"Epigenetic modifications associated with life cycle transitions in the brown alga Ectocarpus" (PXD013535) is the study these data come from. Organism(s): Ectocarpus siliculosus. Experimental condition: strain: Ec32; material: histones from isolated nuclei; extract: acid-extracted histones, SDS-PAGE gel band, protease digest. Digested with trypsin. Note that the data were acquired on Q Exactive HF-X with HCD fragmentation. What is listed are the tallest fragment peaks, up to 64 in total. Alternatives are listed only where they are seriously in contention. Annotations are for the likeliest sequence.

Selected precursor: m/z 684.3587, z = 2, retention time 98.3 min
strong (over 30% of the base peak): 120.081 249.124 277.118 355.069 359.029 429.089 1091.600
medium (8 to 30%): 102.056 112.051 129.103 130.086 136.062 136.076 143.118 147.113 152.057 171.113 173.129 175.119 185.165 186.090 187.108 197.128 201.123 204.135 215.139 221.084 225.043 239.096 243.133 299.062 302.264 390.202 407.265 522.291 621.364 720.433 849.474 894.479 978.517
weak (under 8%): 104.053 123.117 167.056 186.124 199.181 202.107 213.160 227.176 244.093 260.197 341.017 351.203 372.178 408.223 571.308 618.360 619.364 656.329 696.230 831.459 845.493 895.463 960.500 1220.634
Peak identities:
E immonium	102.06
F immonium	120.08
y1-H2O	129.10
y1-NH3	130.09
y1	147.11
int. EL-CO	215.14
int. EL	243.13
a2	249.12
y2	260.20
b2	277.12
int. ELE	372.18
b3	390.20
y3	407.27
y4	522.29
y5	621.36
y6	720.43
y7-H2O	831.46
y7	849.47
y8-H2O	960.50
y8	978.52
y9	1091.60
y10	1220.63
Leading candidate: FELEEVVDFLK
Probability: 99%
PTMs: none; Formula: C65H98N12O20; Monoisotopic mass: 1366.7020 Da; Precursor error: +0.6 ppm; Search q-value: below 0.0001; Protein match: FtsH protease (FTSH, D8LBE1); Taxon: Ectocarpus siliculosus; Measured neutral mass: 1366.703 Da; Residues whose order the peaks leave open: none